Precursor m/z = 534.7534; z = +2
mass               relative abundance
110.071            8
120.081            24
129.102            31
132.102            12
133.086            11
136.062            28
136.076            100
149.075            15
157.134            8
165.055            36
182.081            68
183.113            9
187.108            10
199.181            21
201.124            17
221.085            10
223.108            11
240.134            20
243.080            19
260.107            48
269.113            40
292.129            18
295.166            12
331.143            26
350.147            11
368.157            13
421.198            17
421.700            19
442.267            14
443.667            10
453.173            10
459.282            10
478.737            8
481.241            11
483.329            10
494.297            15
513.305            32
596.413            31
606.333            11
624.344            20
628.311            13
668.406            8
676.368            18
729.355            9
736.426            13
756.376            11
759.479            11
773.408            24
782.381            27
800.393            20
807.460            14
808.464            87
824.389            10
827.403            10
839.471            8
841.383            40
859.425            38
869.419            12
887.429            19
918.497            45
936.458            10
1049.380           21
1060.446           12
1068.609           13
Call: ETHLFTASY (near certain)
Theoretical neutral mass: 1067.4924 Da | Error: -0.1 ppm | Backbone bonds with an ion: 6 of 8 | From protein: Leucine-rich repeat and WD repeat-containing protein 1 (LRWD1, Q9UFC0) | Order taken from the database: E1-H3
Interpreted peaks:
110.071	immonium H
120.081	immonium F
136.076	immonium Y
182.081	y1
269.113	y2
350.147	b3-H2O
368.157	b3
481.241	b4
628.311	b5
729.355	b6
782.381	b7-H2O
800.393	b7
869.419	b8-H2O
887.429	b8
Probable co-eluting peptide: MQALEKAYI (2+, m/z 533.78): y1 132.102, b2 260.107, y2 295.166, b3 331.143, y4 494.297, y6 736.426, y7 807.460

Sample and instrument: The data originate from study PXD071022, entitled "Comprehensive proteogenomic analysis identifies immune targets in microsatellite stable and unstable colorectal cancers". Sample: Homo sapiens. The sample: material: primary tumor tissue (colon); clinical group: colorectal adenocarcinoma; extract: HLA class I peptides (W6/32 immunoprecipitation). There was no protease digestion in this experiment. Acquired on Orbitrap Ascend.